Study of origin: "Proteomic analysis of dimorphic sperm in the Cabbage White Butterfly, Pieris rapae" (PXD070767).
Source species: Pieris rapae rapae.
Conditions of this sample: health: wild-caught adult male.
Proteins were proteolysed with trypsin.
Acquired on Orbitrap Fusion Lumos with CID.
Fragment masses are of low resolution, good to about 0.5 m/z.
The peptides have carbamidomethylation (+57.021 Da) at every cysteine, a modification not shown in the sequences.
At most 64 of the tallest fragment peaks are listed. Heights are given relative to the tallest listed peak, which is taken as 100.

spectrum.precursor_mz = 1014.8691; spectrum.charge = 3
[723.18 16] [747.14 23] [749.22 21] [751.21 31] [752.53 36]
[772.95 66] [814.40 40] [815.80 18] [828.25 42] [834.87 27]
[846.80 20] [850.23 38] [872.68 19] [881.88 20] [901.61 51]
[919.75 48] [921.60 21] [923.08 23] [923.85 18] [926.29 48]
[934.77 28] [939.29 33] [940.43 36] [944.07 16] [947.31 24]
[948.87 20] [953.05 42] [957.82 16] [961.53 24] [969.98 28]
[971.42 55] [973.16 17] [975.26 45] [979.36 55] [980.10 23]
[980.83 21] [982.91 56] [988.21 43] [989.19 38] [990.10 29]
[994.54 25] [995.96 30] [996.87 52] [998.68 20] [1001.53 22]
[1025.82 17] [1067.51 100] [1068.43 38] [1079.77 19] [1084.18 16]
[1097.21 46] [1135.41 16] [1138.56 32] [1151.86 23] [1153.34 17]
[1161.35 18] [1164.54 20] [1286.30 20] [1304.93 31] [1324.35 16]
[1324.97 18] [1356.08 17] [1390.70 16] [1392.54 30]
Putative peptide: TSFANETVAVNTNVDLDLAGPVVDVAAVLK (confidence 60%); something unlisted (confidence 40%)
Peak assignments: y8 at 814.40, y11 at 1067.51, y12 at 1138.56, y22^2 at 1097.21, b7 at 751.21, b8 at 850.23, b18^2 at 953.05, b19^2 at 988.21, b23^2 at 1164.54, b28^2 at 1392.54, b19-H2O^2 at 979.36, a7 at 723.18, y11 isotope at 1068.43